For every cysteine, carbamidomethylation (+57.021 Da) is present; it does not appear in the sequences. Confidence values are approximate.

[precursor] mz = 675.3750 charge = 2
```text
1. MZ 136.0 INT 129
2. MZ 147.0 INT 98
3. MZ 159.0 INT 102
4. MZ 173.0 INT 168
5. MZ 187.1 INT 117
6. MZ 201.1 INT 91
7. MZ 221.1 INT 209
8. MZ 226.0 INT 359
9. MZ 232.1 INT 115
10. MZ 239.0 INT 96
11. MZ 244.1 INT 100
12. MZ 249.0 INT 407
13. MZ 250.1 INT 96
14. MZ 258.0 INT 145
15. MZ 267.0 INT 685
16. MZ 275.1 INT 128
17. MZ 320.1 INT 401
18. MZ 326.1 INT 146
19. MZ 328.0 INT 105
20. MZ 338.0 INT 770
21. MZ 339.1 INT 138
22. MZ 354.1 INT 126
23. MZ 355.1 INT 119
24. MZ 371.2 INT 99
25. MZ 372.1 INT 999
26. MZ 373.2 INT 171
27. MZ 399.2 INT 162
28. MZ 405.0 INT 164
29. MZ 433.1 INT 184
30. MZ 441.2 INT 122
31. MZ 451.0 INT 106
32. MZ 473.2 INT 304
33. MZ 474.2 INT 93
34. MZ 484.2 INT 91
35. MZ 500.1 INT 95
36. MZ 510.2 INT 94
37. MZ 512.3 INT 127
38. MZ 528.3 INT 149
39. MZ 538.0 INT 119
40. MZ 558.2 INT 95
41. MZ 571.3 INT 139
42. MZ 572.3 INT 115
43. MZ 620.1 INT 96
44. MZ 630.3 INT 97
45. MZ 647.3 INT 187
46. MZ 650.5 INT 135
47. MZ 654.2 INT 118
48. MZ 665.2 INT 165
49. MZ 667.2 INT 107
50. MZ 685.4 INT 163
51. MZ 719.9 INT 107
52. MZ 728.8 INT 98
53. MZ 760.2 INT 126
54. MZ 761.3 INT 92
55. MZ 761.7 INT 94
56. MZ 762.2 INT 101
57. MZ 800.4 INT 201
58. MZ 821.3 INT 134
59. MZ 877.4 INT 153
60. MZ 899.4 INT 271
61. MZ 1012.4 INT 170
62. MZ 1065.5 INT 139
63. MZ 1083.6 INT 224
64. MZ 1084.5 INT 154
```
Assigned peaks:
y1: 147.0
y2: 275.1
y3: 372.1
y4: 473.2
y5: 572.3
y6: 685.4
y7: 800.4
y8: 899.4
y9: 1012.4
y10: 1083.6
b2: 267.0
b3: 338.0
b4: 451.0
b6: 665.2
b8: 877.4
y2-NH3: 258.0
y3-H2O: 354.1
y10-H2O: 1065.5
b2-H2O: 249.0
b3-H2O: 320.1
b4-H2O: 433.1
b6-H2O: 647.3
b7-H2O: 760.2
a2: 239.0
y3 isotope: 373.2
y4 isotope: 474.2
y10 isotope: 1084.5
Putative peptide: EHAIVDLVTPQK, very strong
Mods: none; Formula: C60H100N16O19; Mass error: +0.3 ppm; Source protein: ornithine cyclodeaminase (Tery_4659, Q10VU6); Residues: 50-61; Residues the ladder does not order: E1-H2

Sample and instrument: The material is from Trichodesmium erythraeum IMS101. The sample: strain: IMS101. Protease: trypsin. Run on Orbitrap Fusion. Expect fragment mass errors of up to 0.5 m/z.